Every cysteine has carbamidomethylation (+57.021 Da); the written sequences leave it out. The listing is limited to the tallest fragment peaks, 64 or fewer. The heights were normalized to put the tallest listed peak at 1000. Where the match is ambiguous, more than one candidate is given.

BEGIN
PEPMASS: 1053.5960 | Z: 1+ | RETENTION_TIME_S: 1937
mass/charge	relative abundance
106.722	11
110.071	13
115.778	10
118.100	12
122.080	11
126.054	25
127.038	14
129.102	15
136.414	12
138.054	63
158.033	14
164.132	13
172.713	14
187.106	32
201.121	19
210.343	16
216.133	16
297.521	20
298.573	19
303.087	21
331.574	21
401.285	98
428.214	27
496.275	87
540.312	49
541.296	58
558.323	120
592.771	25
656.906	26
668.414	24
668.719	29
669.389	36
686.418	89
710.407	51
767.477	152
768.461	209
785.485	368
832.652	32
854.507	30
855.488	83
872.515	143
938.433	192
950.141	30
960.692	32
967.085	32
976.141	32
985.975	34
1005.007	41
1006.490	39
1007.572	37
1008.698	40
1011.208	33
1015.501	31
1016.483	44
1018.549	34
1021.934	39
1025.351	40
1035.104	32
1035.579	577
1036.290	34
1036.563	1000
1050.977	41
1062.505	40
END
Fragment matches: y4 (496.275), y6 +TI (710.407), b5 (558.323), b6 +K (686.418), b7 +V (785.485), b8 +S (872.515), b4-NH3 (428.214), b5-H2O (540.312), b5-NH3 (541.296), b6-NH3 (669.389), b7-H2O (767.477), b7-NH3 (768.461), b8-H2O (854.507), b8-NH3 (855.488), precursor-H2O (1035.579), precursor-NH3 (1036.563), internal VS (187.106), internal SK (216.133)
Suggested sequence: QSKTIKVSY
Conf.: 99%
Also possible: nothing close
PTMs: none
Elemental formula: C47H80N12O15
Theoretical neutral mass: 1052.5866 Da
Mass error: +2.0 ppm
Explained intensity: 68%
Cleavages seen: 5 of 8
From protein: ELAV-like protein 1 (ELAVL1, Q15717)
Measured neutral mass: 1052.589 Da
Residues the ladder does not order: Q1-K3, T4-I5

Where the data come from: Sample conditions: organism: Homo sapiens infected with Mycobacterium bovis BCG; strain: THP-1; material: macrophage-like cells (PMA-differentiated); treatment: infection with BCG-GFP; extract: HLA class I-bound peptides (W6/32 immunoprecipitation); fraction: pooled even HPLC fractions. A protease was not used on the sample before the peptides were measured. Acquired on Orbitrap Fusion Lumos.